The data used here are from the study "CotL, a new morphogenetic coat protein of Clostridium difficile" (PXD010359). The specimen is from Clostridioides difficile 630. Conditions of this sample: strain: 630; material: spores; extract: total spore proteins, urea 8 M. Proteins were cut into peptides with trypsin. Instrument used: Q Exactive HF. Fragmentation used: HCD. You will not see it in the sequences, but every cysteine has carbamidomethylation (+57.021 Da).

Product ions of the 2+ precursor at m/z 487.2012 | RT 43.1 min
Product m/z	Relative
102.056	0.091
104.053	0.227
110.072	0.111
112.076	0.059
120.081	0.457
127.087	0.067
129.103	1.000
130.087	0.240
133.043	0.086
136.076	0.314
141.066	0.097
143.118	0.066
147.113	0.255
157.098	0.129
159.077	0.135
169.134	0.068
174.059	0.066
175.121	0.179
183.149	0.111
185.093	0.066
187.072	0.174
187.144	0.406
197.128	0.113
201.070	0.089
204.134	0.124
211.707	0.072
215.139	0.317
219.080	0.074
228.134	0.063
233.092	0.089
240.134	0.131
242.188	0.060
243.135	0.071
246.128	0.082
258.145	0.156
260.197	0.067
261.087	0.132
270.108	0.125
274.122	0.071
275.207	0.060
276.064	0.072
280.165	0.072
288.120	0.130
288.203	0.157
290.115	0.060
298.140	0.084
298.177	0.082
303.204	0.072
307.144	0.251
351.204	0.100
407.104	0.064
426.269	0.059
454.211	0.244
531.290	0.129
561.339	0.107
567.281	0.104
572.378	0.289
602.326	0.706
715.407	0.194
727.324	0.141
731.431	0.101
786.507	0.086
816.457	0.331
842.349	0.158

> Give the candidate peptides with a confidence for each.
MDCIFCK, 0.99

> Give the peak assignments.
147.113 y1
307.144 y2
454.211 y3
727.324 y5
842.349 y6
407.104 b3
129.103 y1-H2O
130.087 y1-NH3
290.115 y2-NH3
219.080 a2
104.053 imm. M
120.081 imm. F
133.043 imm. C(cam)

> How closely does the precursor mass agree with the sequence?
Calc. m/z 487.2006, error +1.1 ppm.